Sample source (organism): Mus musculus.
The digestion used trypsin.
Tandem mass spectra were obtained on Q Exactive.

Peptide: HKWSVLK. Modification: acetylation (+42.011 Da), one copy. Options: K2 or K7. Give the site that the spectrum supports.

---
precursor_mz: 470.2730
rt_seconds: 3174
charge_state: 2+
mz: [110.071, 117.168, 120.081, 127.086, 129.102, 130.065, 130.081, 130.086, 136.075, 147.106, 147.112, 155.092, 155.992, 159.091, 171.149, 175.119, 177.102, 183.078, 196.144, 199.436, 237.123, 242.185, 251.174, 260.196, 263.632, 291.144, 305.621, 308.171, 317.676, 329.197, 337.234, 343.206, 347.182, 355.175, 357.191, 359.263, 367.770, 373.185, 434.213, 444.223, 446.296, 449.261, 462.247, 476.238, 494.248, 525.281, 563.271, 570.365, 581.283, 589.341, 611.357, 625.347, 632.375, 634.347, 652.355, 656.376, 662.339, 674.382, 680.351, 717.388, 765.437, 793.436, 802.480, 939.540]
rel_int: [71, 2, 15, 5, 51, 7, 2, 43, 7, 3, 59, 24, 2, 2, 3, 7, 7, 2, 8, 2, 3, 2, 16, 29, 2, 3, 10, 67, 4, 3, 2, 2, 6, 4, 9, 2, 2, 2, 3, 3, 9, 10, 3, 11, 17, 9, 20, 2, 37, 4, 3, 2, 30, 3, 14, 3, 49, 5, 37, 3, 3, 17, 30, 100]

Modification site K2, peptide HK[+42.0106]WSVLK. On the basis of y1 at 147.112, b2 at 308.171 and b4 at 581.283, the site that fits is K2, not K7.

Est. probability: 99%
Fragment matches:
939.540  precursor
110.071  Imm-H
308.171  b2
147.112  y1
129.102  y1-H2O
662.339  b5-H2O
130.086  y1-NH3
581.283  b4
680.351  b5
632.375  y5
802.480  y6
260.196  y2
563.271  b4-H2O
793.436  b6
494.248  b3
652.355  a5
476.238  b3-H2O
446.296  y4
357.191  int K[+42.0106]W
355.175  int WSV-H2O
291.144  b4++
444.223  int K[+42.0106]WS
765.437  a6
329.197  int K[+42.0106]W-CO
373.185  int WSV
242.185  y2-H2O
359.263  y3
159.091  Imm-W